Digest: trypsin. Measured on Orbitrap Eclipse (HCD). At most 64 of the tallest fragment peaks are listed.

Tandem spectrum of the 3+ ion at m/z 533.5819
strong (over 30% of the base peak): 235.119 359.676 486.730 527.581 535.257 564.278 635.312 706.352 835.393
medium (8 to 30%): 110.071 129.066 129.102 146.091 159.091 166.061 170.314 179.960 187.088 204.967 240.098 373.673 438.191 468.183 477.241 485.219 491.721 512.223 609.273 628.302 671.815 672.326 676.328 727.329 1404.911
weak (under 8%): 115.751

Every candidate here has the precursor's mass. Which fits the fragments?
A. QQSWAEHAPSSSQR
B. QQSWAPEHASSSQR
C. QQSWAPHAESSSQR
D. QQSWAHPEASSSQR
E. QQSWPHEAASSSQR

Option E: QQSWPHEAASSSQR.

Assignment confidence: 99%
Annotated peaks:
y4 477.241
y5 564.278
y6 635.312
y7 706.352
y8 835.393
y9(2+) 486.730
y10(2+) 535.257
y11(2+) 628.302
y12(2+) 671.815
y13-NH3(2+) 727.329
b2-NH3 240.098
b4-H2O 512.223
b5-H2O 609.273
b6-H2O(2+) 373.673
b7-H2O(2+) 438.191
parent-H2O(3+) 527.581
int PH 235.119
imm(H) 110.071
imm(W) 159.091